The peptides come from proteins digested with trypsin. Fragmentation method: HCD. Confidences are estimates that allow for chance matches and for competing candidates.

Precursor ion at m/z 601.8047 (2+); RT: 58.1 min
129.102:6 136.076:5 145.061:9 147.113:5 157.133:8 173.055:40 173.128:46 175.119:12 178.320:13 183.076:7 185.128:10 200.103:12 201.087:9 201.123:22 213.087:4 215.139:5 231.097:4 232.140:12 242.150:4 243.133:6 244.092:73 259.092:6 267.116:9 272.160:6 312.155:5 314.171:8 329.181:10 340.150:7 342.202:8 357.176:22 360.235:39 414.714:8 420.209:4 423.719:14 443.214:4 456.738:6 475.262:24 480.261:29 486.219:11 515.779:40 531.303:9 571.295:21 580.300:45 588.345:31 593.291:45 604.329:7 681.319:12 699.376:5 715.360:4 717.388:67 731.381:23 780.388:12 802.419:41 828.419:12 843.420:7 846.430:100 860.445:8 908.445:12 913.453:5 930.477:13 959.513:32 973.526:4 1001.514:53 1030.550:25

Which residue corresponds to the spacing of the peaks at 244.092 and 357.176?
Observed difference: 113.084. Matching residue: leucine or isoleucine (L/I). Residue mass: 113.084.

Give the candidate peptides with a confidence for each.
[Carbamyl]-EALEELDKGR
Match confidence: fairly high, 90%

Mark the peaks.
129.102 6 ?
136.076 5 ?
145.061 9 a1
147.113 5 ?
157.133 8 int AL-28
173.055 40 b1
173.128 46 ?
175.119 12 y1
178.320 13 ?
183.076 7 ?
185.128 10 int AL
200.103 12 ?
201.087 9 ?
201.123 22 ?
213.087 4 ?
215.139 5 int LE-28
231.097 4 int EE-28
232.140 12 y2
242.150 4 ?
243.133 6 int LE
244.092 73 b2
259.092 6 int EE
267.116 9 ?
272.160 6 ?
312.155 5 ?
314.171 8 int ALE
329.181 10 a3
340.150 7 ?
342.202 8 ?
357.176 22 b3
360.235 39 y3
414.714 8 y7-18(2+)
420.209 4 ?
423.719 14 y7(2+)
443.214 4 int ALEE
456.738 6 ?
475.262 24 y4
480.261 29 y8(2+)
486.219 11 b4
515.779 40 y9(2+)
531.303 9 ?
571.295 21 ?
580.300 45 ?
588.345 31 y5
593.291 45 p-17(2+)
604.329 7 ?
681.319 12 ?
699.376 5 y6-18
715.360 4 ?
717.388 67 y6
731.381 23 ?
780.388 12 ?
802.419 41 ?
828.419 12 y7-18
843.420 7 ?
846.430 100 y7
860.445 8 ?
908.445 12 ?
913.453 5 ?
930.477 13 ?
959.513 32 y8
973.526 4 ?
1001.514 53 ?
1030.550 25 y9

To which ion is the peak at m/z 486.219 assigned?
Assignment for m/z 486.219: b4, i.e. the first 4 residues (EALE), charge 1+.